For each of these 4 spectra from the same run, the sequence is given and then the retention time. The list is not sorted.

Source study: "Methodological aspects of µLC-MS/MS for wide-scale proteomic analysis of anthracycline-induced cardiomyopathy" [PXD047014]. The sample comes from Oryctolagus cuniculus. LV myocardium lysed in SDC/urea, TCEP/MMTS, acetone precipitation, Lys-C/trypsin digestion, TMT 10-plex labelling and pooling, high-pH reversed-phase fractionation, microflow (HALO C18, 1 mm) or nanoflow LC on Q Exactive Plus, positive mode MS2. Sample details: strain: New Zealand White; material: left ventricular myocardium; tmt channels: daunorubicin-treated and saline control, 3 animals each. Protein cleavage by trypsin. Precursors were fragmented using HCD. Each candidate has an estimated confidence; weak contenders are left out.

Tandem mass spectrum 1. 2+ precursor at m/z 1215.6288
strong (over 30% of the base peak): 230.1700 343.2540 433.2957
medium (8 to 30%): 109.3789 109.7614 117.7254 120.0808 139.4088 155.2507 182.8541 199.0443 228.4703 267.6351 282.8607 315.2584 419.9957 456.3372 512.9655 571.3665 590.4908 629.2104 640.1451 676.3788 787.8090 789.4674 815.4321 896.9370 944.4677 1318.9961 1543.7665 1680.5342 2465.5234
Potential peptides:
* (+229.16)-LLDEDEGTYTFQIQDGK(+229.16) [0.99]
Peak annotations:
whole tag 230.1700
y2 433.2957
b1 343.2540
y5 789.4674
y4 676.3788
b5 815.4321
b3 571.3665
b2 456.3372
b6 944.4677
a1 315.2584
Imm-F 120.0808
Eluted at 199.1 min

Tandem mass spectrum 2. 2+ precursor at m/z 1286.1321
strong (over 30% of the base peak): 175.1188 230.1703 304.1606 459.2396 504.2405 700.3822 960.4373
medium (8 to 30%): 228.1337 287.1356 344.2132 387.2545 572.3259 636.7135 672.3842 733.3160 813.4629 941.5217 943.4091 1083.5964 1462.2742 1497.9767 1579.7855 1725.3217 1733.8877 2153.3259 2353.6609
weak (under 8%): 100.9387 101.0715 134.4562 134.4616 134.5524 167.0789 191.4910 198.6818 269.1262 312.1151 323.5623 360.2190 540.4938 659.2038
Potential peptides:
* (+229.16)-NDLQLQVQAEQDNLNDAEER [0.99]
Peak annotations:
b2 459.2396
y4 504.2405
b4 700.3822
y1 175.1188
whole tag 230.1703
y2 304.1606
y8 960.4373
b6 941.5217
b1 344.2132
b5 813.4629
b3 572.3259
y6 733.3160
a4 672.3842
y8-NH3 943.4091
y2-NH3 287.1356
int QV 228.1337
Imm-Q 101.0715
Eluted at 153.2 min

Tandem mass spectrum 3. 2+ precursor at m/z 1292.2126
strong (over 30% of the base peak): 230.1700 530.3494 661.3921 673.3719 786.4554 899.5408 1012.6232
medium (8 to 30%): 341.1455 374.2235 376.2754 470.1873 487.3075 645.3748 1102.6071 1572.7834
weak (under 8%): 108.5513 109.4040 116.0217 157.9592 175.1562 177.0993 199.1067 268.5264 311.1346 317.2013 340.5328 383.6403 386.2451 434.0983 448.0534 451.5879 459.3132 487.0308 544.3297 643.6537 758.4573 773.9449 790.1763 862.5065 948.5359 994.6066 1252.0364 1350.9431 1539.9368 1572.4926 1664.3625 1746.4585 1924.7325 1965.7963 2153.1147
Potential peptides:
* (+229.16)-SGLGELILPENEPGSSIMPGK(+229.16) [0.99]
Peak annotations:
y3 530.3494
b6 786.4554
b5 673.3719
b7 899.5408
b8 1012.6232
whole tag 230.1700
y4 661.3921
y9 1102.6071
int PENE 470.1873
y1 376.2754
b3 487.3075
b2 374.2235
int PEN 341.1455
a5 645.3748
b4 544.3297
b1 317.2013
a6 758.4573
y7 948.5359
b8-H2O 994.6066
a3 459.3132
Eluted at 226.1 min

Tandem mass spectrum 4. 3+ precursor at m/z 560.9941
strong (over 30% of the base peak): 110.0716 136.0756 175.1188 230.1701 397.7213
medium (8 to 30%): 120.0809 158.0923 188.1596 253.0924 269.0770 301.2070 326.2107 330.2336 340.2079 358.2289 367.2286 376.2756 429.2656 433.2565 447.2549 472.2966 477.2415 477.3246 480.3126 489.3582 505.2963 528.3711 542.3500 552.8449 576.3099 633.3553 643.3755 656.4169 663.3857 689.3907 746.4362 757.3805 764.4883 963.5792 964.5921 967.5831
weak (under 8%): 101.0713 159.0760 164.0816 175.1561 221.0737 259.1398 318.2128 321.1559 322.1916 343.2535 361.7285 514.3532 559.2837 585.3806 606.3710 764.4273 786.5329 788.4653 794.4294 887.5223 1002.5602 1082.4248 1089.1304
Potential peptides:
* (+229.16)-AQIHDVVLVGGSTR [0.99]
Peak annotations:
whole tag 230.1701
b5²⁺ 397.7213
Imm-H 110.0716
y1 175.1188
b4²⁺ 340.2079
b2 429.2656
b3 542.3500
b6²⁺ 447.2549
y7 689.3907
y6 576.3099
y1-NH3 158.0923
y5 477.2415
b1 301.2070
a3 514.3532
y10 1002.5602
y2-NH3 259.1398
y8 788.4653
y6-NH3 559.2837
b5 794.4294
Imm-Q 101.0713
y9 887.5223
Eluted at 136.1 min